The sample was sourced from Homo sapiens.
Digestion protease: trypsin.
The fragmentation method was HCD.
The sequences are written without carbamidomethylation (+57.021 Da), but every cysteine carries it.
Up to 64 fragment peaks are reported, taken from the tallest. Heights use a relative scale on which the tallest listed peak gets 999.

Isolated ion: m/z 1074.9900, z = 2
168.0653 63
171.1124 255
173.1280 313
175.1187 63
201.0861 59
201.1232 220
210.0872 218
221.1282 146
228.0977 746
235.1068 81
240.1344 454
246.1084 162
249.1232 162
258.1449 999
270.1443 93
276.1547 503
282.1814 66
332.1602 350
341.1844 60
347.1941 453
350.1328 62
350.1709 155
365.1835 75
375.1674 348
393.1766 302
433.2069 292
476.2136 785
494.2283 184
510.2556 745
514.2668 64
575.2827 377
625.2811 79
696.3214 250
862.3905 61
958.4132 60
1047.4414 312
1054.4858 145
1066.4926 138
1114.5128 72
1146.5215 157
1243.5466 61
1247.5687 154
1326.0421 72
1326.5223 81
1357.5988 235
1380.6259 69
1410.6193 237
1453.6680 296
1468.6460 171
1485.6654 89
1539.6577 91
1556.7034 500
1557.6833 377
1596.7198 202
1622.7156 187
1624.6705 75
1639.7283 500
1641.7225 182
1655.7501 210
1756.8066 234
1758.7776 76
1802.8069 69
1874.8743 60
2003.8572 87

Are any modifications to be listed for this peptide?
Yes. Modification entry: carbamylation on the N-terminus.

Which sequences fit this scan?
(+43.01)-TTFTVAQNERFDADYAEK, 90%

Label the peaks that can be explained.
VA internal (171.1124); TV-CO internal (173.1280); AE internal (201.0861); TV internal (201.1232); TF-CO internal (221.1282); b2-H2O (228.0977); YA internal (235.1068); b2 (246.1084); TF internal (249.1232); y2-H2O (258.1449); y2 (276.1547); TFT-H2O internal (332.1602); y3 (347.1941); ADY internal (350.1328); TFT internal (350.1709); a3 (365.1835); b3-H2O (375.1674); b3 (393.1766); b4-H2O (476.2136); b4 (494.2283); y4 (510.2556); b5-H2O (575.2827); y5 (625.2811); y6 (696.3214); y8 (958.4132); prec-NH3^2+ (1066.4926); y9 (1114.5128); y10 (1243.5466); y11 (1357.5988); b12 (1453.6680); y12-NH3 (1468.6460); y12 (1485.6654); y13-NH3 (1539.6577); y13 (1556.7034); b14-NH3 (1622.7156); b14 (1639.7283); y14 (1655.7501); y15 (1756.8066); b15 (1802.8069)

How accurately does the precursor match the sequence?
The mass error is -4.9 ppm, as the calculated m/z is 1074.9953.

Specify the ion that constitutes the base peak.
You are looking at y2-H2O at m/z 258.1449, which corresponds to the last 2 residues (EK), charge 1+ after loss of water.

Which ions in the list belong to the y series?
y2, y3, y4, y5, y6, y8, y9, y10, y11, y12, y13, y14 and y15.

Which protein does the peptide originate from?
Sulfotransferase 1A1 (SULT1A1, P50225), residues 266 to 283; the same sequence is also encoded elsewhere (other genes: 2).